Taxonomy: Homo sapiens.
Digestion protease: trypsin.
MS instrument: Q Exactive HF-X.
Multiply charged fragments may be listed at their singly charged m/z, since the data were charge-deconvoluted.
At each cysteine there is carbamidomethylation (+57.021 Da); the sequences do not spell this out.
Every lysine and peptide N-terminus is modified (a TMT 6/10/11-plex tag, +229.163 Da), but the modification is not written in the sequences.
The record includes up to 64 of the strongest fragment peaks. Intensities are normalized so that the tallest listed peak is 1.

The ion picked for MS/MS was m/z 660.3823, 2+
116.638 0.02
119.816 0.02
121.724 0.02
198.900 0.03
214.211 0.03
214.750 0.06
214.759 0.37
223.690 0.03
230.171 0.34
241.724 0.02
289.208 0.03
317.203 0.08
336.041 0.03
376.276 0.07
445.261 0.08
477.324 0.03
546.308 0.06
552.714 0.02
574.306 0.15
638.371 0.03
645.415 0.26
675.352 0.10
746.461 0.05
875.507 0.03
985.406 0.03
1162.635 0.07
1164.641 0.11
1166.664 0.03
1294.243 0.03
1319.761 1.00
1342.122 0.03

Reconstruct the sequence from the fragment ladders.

A neutral mass of 1318.750 Da follows from the precursor at m/z 660.3823 with charge 2+.

y ladder, read from the C-terminal end, beginning with water plus a proton (19.018):
y1 376.276: +357.258 = K(+229.16)
y2 477.324: +101.048 = T
y4 645.415: +168.091 = possibly A + P (order not shown)
y5 746.461: +101.046 = T
y6 875.507: +129.046 = E
The last y ion falls 444.25 short of MH+, which corresponds to possibly N + T, or Q + S, after taking off the terminal +229.16 (order not shown)

The b-ion series, read from the N-terminus, with a start of 1.007 (one proton):
b1 317.203: +316.196 = S with the terminal +229.16
b2 445.261: +128.058 = Q
b3 574.306: +129.045 = E
b4 675.352: +101.046 = T

Reading, N- to C-terminus: SQET[168.091]TK (unresolved stretches are given as masses).

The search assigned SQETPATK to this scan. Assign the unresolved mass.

Gap 168.091 -> PA (168.090)
Whole peptide: calculated 1318.750 Da, measured 1318.750.

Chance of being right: 99%
Assignments:
- y1, 376.276
- y2, 477.324
- y4, 645.415
- y5, 746.461
- y6, 875.507
- b1, 317.203
- b2, 445.261
- b3, 574.306
- b4, 675.352
- a1, 289.208
- a3, 546.308
- p, 1319.761
- tag ion, 230.171